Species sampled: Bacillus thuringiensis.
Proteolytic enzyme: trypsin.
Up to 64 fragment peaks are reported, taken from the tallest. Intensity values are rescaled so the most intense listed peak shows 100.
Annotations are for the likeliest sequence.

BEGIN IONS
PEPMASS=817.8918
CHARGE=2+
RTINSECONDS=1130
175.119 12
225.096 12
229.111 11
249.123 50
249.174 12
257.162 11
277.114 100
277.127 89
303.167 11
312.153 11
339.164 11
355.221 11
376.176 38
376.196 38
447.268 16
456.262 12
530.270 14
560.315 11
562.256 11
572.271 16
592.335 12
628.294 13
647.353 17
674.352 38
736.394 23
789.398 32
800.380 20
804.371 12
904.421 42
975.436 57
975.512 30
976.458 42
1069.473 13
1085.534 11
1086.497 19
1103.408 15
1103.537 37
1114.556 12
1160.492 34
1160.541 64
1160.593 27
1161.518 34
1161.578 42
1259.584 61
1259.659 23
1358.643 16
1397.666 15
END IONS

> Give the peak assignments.
175.12  y1
249.12  a2
257.16  y2-NH3
277.11  b2
456.26  y5-NH3
560.32  y6
674.35  y7
789.40  y8
904.42  y9
975.44  y10
1086.50  y11-NH3
1160.54  y12
1259.58  y13
1358.64  y14

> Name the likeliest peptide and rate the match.
FEVVGQADDNSAGAVR [0.99]

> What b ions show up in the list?
b2.